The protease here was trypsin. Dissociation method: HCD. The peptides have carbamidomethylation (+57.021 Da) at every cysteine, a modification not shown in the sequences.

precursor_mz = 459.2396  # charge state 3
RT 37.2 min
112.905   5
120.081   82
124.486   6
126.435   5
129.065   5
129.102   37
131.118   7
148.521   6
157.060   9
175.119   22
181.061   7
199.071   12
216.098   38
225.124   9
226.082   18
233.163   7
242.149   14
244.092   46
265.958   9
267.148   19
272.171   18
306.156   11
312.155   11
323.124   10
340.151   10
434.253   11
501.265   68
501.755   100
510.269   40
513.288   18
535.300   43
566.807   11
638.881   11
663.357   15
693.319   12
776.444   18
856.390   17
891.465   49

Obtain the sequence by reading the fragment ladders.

Neutral mass 1374.697 Da (precursor m/z 459.2396, 3+).

y series | from C-terminus | start H2O + H+ (19.018):
y1 175.119: +156.101 = R
y2 306.156: +131.037 = M
y3 434.253: +128.097 = K
y4 535.300: +101.047 = T
y5 663.357: +128.057 = Q
y6 776.444: +113.087 = L/I
y7 891.465: +115.021 = D
From the last y ion up to MH+: 484.24 = a stretch of undetermined residues

Reading, N- to C-terminus: (484.24 Da)DLQTKMR (unresolved stretches are given as masses). L stands for leucine or isoleucine, which have the same mass.

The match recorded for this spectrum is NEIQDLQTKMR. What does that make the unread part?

The gap of 484.24 is NEIQ, calculated 484.228.
Total: 1374.693 Da calculated, 1374.697 Da from the precursor.

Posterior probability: 99%
Peak labels: [(175.119, "y1"), (306.156, "y2"), (434.253, "y3"), (535.300, "y4"), (663.357, "y5"), (776.444, "y6"), (891.465, "y7"), (510.269, "y8²⁺"), (566.807, "y9²⁺"), (244.092, "b2"), (501.265, "y8-H2O²⁺"), (501.755, "y8-NH3²⁺"), (226.082, "b2-H2O"), (340.151, "b3-NH3"), (216.098, "a2"), (242.149, "internal-IQ")]